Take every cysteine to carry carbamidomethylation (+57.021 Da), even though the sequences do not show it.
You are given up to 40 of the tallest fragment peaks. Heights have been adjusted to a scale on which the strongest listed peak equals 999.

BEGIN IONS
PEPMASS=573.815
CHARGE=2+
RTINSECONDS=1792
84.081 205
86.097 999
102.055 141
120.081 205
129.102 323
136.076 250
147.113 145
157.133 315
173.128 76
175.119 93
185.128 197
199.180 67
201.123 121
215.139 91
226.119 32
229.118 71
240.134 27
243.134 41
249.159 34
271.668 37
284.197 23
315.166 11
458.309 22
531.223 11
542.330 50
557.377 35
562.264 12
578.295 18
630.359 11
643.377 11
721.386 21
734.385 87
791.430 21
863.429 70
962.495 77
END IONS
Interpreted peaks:
  84.081 immonium K-NH3
  86.097 immonium L/I
  102.055 immonium E
  129.102 y(1)-H2O
  147.113 y(1)
  157.133 a(2)
  185.128 b(2)
  201.123 internal-VE-CO
  229.118 internal-VE
  284.197 b(3)
  578.295 y(5)
  734.385 y(7)
  863.429 y(8)
  962.495 y(9)
Peptide matches:
  AIVEGVNMVSK - secure, 99%
Molecular formula: C49H87N13O16S; Calculated monoisotopic mass: 1145.6114 Da; Observed mass: 1145.615 Da

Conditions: Enzymatic digestion was performed using trypsin. Tandem mass spectra were obtained on Q Exactive HF.